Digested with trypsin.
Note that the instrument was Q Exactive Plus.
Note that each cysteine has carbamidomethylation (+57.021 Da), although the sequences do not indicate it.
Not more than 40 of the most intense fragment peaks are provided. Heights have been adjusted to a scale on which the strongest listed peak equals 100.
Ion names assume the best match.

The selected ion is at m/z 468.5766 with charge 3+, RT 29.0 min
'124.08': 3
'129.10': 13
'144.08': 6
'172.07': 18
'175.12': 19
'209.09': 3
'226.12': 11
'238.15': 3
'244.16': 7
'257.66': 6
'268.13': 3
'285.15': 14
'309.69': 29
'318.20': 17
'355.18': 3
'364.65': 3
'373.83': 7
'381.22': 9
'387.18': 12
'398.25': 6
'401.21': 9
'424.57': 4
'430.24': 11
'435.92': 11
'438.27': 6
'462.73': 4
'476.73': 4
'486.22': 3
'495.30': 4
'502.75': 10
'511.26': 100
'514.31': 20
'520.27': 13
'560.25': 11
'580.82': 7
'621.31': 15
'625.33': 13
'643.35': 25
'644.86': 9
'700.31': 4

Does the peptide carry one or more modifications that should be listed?
The answer is yes: phosphorylation on S5.

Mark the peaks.
y1-H2O: 129.10
y2: 244.16
y4²⁺: 257.66
b3-NH3: 381.22
b3: 398.25
prec-H3PO4³⁺: 435.92
b4: 495.30
y4: 514.31
y5: 643.35

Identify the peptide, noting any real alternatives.
1. QRLPS[Phospho]VENRPK	0.99

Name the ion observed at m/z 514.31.
Peak at m/z 514.31, assigned y4: the last 4 residues (NRPK), charge 1+.

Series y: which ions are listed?
y2, y4 and y5.

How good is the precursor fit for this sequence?
m/z calculated: 468.5767. Resulting error: -0.2 ppm.